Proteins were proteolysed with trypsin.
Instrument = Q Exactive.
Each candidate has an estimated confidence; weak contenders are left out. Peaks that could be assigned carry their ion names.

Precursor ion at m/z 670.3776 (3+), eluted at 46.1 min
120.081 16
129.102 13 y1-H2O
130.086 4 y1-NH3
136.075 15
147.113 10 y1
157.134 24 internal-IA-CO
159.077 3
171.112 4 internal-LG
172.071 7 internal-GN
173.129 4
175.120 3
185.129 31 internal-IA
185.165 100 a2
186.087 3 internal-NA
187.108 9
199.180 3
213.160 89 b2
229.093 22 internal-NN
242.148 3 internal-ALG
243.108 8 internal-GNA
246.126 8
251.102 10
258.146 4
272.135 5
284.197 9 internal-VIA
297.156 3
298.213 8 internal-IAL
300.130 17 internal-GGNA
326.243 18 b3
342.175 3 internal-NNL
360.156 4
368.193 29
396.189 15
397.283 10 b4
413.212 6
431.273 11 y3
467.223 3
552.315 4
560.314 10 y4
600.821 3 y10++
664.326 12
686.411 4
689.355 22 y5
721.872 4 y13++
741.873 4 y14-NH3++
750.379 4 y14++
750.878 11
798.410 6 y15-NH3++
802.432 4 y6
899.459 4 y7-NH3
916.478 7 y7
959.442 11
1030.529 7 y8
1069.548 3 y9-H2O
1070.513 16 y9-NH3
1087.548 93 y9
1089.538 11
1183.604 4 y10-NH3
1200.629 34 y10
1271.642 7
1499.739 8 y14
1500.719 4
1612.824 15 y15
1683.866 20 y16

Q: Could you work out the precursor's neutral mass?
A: 2008.111 Da, which is the difference m/z − 1.00728 multiplied by 3.

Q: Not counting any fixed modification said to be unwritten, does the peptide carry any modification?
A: No, none.

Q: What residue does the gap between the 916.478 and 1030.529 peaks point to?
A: A gap of 114.051 fits asparagine (N), residue mass 114.043.

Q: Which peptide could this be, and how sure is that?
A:
  IVIALGGNALGNNLEEQRK (99%)

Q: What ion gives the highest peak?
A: The signal at m/z 185.165 is annotated a2: the first 2 residues (IV), charge 1+, minus CO.